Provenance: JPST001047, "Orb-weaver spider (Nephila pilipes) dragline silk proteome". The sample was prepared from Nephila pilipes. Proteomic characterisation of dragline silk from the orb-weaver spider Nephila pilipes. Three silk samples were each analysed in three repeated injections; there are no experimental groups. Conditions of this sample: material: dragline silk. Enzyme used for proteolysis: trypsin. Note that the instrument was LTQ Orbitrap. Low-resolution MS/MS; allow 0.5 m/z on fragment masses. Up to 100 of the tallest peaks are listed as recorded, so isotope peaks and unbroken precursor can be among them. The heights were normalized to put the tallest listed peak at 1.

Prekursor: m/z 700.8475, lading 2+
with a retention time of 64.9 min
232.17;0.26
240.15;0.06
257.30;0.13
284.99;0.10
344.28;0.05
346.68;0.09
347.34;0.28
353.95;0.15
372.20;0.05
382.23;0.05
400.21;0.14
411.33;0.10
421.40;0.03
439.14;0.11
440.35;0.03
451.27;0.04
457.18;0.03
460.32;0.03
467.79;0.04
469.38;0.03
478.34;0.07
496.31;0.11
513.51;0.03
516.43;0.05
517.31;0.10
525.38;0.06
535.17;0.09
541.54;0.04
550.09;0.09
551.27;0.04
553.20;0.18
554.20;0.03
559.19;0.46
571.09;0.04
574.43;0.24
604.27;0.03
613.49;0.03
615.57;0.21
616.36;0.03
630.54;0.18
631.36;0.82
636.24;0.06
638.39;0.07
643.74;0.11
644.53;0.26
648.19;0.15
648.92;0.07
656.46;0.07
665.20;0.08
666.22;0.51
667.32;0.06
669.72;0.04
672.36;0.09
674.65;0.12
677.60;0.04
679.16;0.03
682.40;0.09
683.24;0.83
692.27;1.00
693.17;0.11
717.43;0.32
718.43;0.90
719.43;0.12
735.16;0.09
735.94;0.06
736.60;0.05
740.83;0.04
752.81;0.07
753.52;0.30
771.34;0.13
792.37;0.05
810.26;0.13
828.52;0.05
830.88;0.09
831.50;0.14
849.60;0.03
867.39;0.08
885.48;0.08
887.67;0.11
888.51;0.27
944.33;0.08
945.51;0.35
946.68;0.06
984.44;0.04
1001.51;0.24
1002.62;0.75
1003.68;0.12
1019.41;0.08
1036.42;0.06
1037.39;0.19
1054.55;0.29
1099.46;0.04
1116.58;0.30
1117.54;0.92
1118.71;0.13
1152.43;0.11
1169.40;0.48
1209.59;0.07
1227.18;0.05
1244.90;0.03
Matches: {"GGGLNGGGLSGGGLN[+0.9840]GR": 0.99}
Modifications: deamidation on N15
Mass error: +0.0 ppm
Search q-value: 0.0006
From protein: Uncharacterized protein (NPIL_72661, A0A8X6MMH5)
Residues: 125-141
Organism: Nephila pilipes
Measured neutral mass: 1399.680 Da
Ions assigned:
y2	232.17
y3	347.34
y4	460.32
y5	517.31
y6	574.43
y7	631.36
y8	718.43
y9	831.50
y10	888.51
y11	945.51
y12	1002.62
y13	1116.58
y13(2+)	559.19
y14(2+)	615.57
y16(2+)	672.36
b9	683.24
b14	1054.55
y12-H2O	984.44
y13-NH3	1099.46
b5-NH3	382.23
b6-NH3	439.14
b7-NH3	496.31
b8-NH3	553.20
b12-NH3	867.39
b16-NH3	1209.59
a4	257.30
precursor-H2O(2+)	692.27
b8-NH3 isotope	554.20
y8 isotope	719.43
y11 isotope	946.68
y12 isotope	1003.68